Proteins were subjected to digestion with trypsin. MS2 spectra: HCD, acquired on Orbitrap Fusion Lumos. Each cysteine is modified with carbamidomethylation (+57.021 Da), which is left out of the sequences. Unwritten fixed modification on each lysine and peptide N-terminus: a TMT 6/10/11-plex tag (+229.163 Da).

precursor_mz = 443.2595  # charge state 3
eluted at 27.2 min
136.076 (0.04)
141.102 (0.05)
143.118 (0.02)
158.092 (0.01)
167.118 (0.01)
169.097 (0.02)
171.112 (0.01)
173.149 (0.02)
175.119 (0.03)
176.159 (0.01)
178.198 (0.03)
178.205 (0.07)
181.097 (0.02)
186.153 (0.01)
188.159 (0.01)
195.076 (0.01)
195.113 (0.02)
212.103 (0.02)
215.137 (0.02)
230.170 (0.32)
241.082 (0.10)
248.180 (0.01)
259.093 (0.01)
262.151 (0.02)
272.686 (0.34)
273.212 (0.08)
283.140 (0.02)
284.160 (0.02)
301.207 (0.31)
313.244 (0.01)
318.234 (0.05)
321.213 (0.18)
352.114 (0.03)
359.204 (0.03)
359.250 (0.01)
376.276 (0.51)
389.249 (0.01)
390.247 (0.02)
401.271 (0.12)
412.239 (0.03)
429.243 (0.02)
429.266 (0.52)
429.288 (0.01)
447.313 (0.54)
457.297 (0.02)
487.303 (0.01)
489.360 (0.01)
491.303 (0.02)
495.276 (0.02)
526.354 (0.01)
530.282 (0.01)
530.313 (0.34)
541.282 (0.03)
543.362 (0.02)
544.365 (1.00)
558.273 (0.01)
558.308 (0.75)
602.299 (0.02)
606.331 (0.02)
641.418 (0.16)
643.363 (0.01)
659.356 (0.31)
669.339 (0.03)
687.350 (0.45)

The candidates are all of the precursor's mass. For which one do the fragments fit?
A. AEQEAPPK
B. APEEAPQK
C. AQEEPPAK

C - AQEEPPAK. b and y ions matched in the spectrum: 6 for A, 2 for B and 10 for C.

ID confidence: 99%
Fragment matches: y3+ = 544.365 | b3+ = 558.308 | y2+ = 447.313 | b2+ = 429.266 | y1+ = 376.276 | b4+ = 687.350 | y3++ = 272.686 | a3+ = 530.313 | intact tag = 230.170 | a4+ = 659.356 | b1+ = 301.207 | y4++ = 321.213 | y4+ = 641.418 | a2+ = 401.271 | int(EE-H2O) = 241.082 | a1+ = 273.212 | int(PA-CO) = 141.102 | b2-NH3+ = 412.239 | b3-NH3+ = 541.282 | b4-H2O+ = 669.339 | int(PP) = 195.113 | int(PA) = 169.097 | y1-NH3+ = 359.250 | y3-H2O+ = 526.354 | int(EE) = 259.093 | int(PP-CO) = 167.118